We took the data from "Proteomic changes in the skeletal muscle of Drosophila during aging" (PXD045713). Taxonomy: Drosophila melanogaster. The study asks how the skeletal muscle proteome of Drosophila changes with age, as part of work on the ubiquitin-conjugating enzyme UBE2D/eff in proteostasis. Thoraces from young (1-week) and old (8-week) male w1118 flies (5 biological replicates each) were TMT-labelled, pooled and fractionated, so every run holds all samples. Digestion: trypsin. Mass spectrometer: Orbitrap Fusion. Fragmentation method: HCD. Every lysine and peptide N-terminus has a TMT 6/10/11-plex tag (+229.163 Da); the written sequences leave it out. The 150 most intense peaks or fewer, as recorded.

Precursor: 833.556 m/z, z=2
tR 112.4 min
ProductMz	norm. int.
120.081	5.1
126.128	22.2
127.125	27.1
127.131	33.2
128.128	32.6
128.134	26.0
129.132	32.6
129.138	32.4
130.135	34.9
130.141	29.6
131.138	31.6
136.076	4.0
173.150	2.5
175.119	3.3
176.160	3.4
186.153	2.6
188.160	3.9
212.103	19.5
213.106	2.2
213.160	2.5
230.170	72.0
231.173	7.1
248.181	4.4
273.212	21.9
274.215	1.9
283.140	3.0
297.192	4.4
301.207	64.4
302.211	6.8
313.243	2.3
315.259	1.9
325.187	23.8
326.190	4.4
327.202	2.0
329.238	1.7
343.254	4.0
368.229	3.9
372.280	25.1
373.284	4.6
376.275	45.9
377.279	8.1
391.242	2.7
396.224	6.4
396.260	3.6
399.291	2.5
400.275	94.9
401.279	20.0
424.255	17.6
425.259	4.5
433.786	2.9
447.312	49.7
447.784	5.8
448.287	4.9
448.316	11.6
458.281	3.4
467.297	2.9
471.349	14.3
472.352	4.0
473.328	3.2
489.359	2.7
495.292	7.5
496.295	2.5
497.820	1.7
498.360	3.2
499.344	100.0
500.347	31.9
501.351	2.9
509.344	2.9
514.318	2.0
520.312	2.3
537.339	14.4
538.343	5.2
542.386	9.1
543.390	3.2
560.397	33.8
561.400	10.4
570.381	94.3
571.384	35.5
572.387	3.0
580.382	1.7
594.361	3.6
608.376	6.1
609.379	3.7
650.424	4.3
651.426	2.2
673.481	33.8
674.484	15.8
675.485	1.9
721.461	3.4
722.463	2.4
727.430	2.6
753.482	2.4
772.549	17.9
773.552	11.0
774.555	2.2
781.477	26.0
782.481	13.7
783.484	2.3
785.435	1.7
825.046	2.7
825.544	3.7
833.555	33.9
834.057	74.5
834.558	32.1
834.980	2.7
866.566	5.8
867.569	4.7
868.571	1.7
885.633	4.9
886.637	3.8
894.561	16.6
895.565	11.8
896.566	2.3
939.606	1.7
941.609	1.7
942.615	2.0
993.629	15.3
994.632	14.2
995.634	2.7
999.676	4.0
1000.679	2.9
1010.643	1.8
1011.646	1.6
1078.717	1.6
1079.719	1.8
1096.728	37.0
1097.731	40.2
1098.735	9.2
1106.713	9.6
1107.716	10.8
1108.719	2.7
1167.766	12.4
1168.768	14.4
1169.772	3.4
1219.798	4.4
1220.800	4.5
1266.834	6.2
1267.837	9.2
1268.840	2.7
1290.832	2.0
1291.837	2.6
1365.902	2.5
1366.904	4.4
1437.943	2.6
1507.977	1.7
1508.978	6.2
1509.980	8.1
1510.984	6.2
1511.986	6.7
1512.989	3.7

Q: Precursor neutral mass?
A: 1665.097 Da, i.e. (m/z − 1.00728) × 2.

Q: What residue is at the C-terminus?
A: Lysine [K].

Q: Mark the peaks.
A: 376.275 -> y1 +K | 447.312 -> y2 +A | 560.397 -> y3 +I | 673.481 -> y4 +L | 772.549 -> y5 +V | 885.633 -> y6 +I | 999.676 -> y7 +N | 1096.728 -> y8 +P | 1167.766 -> y9 +A | 1266.834 -> y10 +V | 1365.902 -> y11 +V | 301.207 -> b1 +A | 400.275 -> b2 +V | 499.344 -> b3 +V | 570.381 -> b4 +A | 781.477 -> b6 +PN | 894.561 -> b7 +I | 993.629 -> b8 +V | 1106.713 -> b9 +L | 1219.798 -> b10 +I | 1290.832 -> b11 +A | 542.386 -> y3-H2O | 273.212 -> a1 | 372.280 -> a2 | 471.349 -> a3 | 753.482 -> a6 | 866.566 -> a7 | 1078.717 -> a9 | 825.046 -> p-NH3^2+ | 833.555 -> p^2+ | 212.103 -> internal-PN | 213.160 -> internal-IV | 283.140 -> internal-APN | 325.187 -> internal-PNI | 327.202 -> internal-NIV | 396.224 -> internal-APNI | 424.255 -> internal-PNIV | 537.339 -> internal-PNIVL | 650.424 -> internal-PNIVLI | 230.170 -> intact tag | 126.128 -> tag reporter | 127.125 -> tag reporter | 127.131 -> tag reporter | 128.128 -> tag reporter | 128.134 -> tag reporter | 129.132 -> tag reporter | 129.138 -> tag reporter | 130.135 -> tag reporter | 130.141 -> tag reporter | 131.138 -> tag reporter | 213.106 -> internal-PN isotope | 231.173 -> intact tag isotope | 274.215 -> a1 isotope | 302.211 -> b1 isotope | 326.190 -> internal-PNI isotope | 373.284 -> a2 isotope | 377.279 -> y1 isotope | 401.279 -> b2 isotope | 425.259 -> internal-PNIV isotope | 448.316 -> y2 isotope | 472.352 -> a3 isotope | 500.347 -> b3 isotope | 501.351 -> b3 2nd isotope | 538.343 -> internal-PNIVL isotope | 543.390 -> y3-H2O isotope | 561.400 -> y3 isotope | 571.384 -> b4 isotope | 572.387 -> b4 2nd isotope | 651.426 -> internal-PNIVLI isotope | 674.484 -> y4 isotope | 675.485 -> y4 2nd isotope | 773.552 -> y5 isotope | 774.555 -> y5 2nd isotope | 782.481 -> b6 isotope | 783.484 -> b6 2nd isotope | 825.544 -> p-NH3^2+ isotope | 867.569 -> a7 isotope | 868.571 -> a7 2nd isotope | 886.637 -> y6 isotope | 895.565 -> b7 isotope | 896.566 -> b7 2nd isotope | 994.632 -> b8 isotope | 995.634 -> b8 2nd isotope | 1000.679 -> y7 isotope | 1079.719 -> a9 isotope | 1097.731 -> y8 isotope | 1098.735 -> y8 2nd isotope | 1107.716 -> b9 isotope | 1108.719 -> b9 2nd isotope | 1168.768 -> y9 isotope | 1169.772 -> y9 2nd isotope | 1220.800 -> b10 isotope | 1267.837 -> y10 isotope | 1268.840 -> y10 2nd isotope | 1291.837 -> b11 isotope

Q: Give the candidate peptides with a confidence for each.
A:
1. AVVAPNIVLIAK (confidence 99%)

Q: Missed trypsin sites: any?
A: It has none.

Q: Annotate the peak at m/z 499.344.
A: m/z 499.344 corresponds to b3, i.e. the first 3 residues (AVV), charge 1+.

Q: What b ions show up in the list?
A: b1, b2, b3, b4, b6, b7, b8, b9, b10 and b11.

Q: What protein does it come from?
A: glutaminase (Gls, Q1RL13), residues 181 to 192 (other genes whose proteins hold it: 1).